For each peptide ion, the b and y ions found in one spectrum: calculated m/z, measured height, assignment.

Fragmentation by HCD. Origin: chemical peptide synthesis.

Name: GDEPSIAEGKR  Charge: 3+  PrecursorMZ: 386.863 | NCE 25
- 173.056 (27) = b2+
- 175.119 (5) = y1+
- 180.621 (3) = y3++
- 280.661 (11) = y5++
- 302.098 (4) = b3+
- 337.203 (6) = y6++
- 360.235 (9) = y3+
- 380.719 (21) = y7++
- 429.246 (100) = y8++
- 489.278 (11) = y4+
- 493.767 (4) = y9++
- 560.315 (29) = y5+
- 673.399 (9) = y6+
- 760.431 (13) = y7+

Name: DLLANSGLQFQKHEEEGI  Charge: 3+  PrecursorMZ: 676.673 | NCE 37
- 132.102 (9) = y1+
- 189.123 (12) = y2+
- 229.118 (100) = b2+
- 318.166 (3) = y3+
- 342.202 (21) = b3+
- 413.239 (3) = b4+
- 447.209 (2) = y4+
- 558.770 (1) = y9++
- 622.799 (3) = y10++
- 671.336 (2) = b7+
- 679.341 (2) = y11++
- 707.852 (5) = y12++
- 713.310 (20) = y6+
- 751.368 (7) = y13++
- 808.389 (5) = y14++
- 841.405 (12) = y7+
- 843.908 (9) = y15++
- 900.450 (3) = y16++
- 969.464 (5) = y8+
- 1116.532 (12) = y9+
- 1244.591 (4) = y10+

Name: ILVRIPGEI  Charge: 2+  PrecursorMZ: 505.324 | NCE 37
- 132.102 (27) = y1+
- 227.175 (20) = b2+
- 261.145 (1) = y2+
- 318.166 (2) = y3+
- 326.244 (1) = b3+
- 415.219 (22) = y4+
- 482.345 (45) = b4+
- 528.303 (3) = y5+
- 595.429 (12) = b5+
- 684.404 (15) = y6+
- 749.503 (20) = b7+
- 783.472 (100) = y7+
- 878.546 (33) = b8+
- 896.556 (44) = y8+

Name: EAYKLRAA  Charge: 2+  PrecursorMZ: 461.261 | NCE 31
- 161.092 (4) = y2+
- 201.087 (19) = b2+
- 279.690 (14) = y5++
- 317.193 (26) = y3+
- 361.221 (35) = y6++
- 381.219 (5) = b6++
- 396.740 (19) = y7++
- 416.737 (14) = b7++
- 430.277 (100) = y4+
- 558.372 (92) = y5+
- 721.436 (65) = y6+
- 792.473 (7) = y7+

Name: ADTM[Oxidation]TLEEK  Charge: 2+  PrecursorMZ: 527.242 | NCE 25
- 147.113 (13) = y1+
- 187.071 (29) = b2+
- 276.155 (28) = y2+
- 288.119 (12) = b3+
- 383.686 (3) = y6++
- 405.198 (20) = y3+
- 434.210 (100) = y7++
- 435.154 (6) = b4+
- 491.724 (15) = y8++
- 518.282 (16) = y4+
- 536.202 (4) = b5+
- 619.330 (46) = y5+
- 649.286 (4) = b6+
- 766.365 (29) = y6+
- 778.329 (4) = b7+
- 867.413 (46) = y7+
- 907.371 (3) = b8+
- 982.440 (12) = y8+

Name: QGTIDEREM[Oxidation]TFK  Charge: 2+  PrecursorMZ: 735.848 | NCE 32
- 147.113 (100) = y1+
- 186.087 (50) = b2+
- 287.135 (56) = b3+
- 294.181 (81) = y2+
- 395.229 (31) = y3+
- 478.729 (44) = y7++
- 515.246 (12) = b5+
- 643.308 (25) = y10++
- 662.796 (12) = b11++
- 671.307 (25) = y5+
- 671.819 (38) = y11++
- 827.408 (12) = y6+
- 929.432 (19) = b8+
- 1071.478 (44) = y8+
- 1177.515 (12) = b10+
- 1184.562 (25) = y9+
- 1285.609 (31) = y10+
- 1324.584 (31) = b11+
- 1342.631 (19) = y11+